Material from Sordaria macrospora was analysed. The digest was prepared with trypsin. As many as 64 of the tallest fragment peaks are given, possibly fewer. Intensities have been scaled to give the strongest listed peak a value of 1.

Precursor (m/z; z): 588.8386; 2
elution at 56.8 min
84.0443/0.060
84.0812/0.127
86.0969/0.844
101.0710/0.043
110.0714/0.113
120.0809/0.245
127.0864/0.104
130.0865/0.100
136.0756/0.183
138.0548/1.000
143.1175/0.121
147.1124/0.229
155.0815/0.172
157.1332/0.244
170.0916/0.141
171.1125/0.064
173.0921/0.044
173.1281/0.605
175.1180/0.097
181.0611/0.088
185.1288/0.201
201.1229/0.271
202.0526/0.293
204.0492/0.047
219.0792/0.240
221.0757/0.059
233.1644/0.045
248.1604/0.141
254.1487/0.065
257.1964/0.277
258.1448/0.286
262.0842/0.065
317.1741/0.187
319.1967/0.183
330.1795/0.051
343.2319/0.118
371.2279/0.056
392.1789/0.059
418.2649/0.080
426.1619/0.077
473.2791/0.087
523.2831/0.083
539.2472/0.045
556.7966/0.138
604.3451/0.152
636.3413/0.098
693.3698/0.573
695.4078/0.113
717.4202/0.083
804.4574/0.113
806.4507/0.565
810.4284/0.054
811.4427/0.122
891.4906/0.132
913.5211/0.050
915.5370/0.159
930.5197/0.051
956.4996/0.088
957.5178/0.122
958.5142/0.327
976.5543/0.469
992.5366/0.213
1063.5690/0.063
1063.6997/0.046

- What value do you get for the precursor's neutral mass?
  1175.663 Da = 2 × (m/z − 1.00728).

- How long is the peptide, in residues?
  11 residues.

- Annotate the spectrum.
  84.0812: K-NH3 immonium
86.0969: L/I immonium
130.0865: y1-NH3
147.1124: y1
157.1332: a2
185.1288: b2
258.1448: int. SLG
523.2831: y10-H2O^2+
604.3451: y5
717.4202: y6
804.4574: y7
891.4906: y8
992.5366: y9
1063.5690: y10

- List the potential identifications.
  LATSSLGTWLK (confidence 90%)

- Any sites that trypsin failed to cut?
  Count: 0.

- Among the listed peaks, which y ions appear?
  y1, y5, y6, y7, y8, y9 and y10.

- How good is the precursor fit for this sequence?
  Referenced to the computed m/z of 588.8348, the error is +6.5 ppm.

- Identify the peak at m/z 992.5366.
  m/z 992.5366 represents y9, namely the last 9 residues (TSSLGTWLK), charge 1+.